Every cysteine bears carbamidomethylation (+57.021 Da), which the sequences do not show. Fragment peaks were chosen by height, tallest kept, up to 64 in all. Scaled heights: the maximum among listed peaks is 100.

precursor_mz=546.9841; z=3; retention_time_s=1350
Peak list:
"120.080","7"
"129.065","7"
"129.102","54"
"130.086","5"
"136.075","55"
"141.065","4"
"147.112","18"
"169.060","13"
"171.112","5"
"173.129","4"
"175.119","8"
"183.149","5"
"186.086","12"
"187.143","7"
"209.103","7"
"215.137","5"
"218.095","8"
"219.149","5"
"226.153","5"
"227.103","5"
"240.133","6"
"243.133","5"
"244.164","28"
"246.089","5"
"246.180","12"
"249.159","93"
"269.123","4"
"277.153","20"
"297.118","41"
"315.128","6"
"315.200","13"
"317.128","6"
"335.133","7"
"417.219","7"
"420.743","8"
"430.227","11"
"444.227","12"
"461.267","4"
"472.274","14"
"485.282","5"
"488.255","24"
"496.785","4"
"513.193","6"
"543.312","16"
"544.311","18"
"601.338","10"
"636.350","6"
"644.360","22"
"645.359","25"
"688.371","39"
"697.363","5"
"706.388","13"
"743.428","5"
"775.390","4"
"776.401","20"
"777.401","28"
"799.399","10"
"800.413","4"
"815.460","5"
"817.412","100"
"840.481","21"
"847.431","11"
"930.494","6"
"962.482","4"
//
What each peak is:
y1 +K 147.11
y2 +V 246.18
y4 +PE 472.27
y7 +SAI 743.43
y8 +P 840.48
y8++ 420.74
y13++ 706.39
b5 543.31
y1-H2O 129.10
y1-NH3 130.09
Candidate: KVLSDQKPSAIPEVK
P(correct): 99%
Modified residues: none; Chemical formula: C73H127N19O23; Calculated mass: 1637.9352 Da; Mass error: -2.9 ppm; Cleavages seen: 7 of 14; Protein: 26S proteasome non-ATPase regulatory subunit 2 (rpn-1, Q9GZH5); Position in protein: 499-513; Protein's organism: Caenorhabditis elegans; Observed mass: 1637.930 Da; Order not shown by the fragments: K1-V2, L3-D5, Q6-K7, S9-I11, P12-E13

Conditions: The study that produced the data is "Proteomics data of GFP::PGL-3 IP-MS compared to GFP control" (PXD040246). The material is from Caenorhabditis elegans. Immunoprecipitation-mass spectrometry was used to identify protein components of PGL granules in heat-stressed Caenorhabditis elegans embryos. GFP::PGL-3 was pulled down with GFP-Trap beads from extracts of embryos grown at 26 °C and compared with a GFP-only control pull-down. Sample conditions: material: embryos; treatment: heat stress (26 °C); extract: GFP-Trap immunoprecipitation. Peptides were produced with trypsin as the protease. MS2 spectra: HCD, acquired on Orbitrap Exploris 480.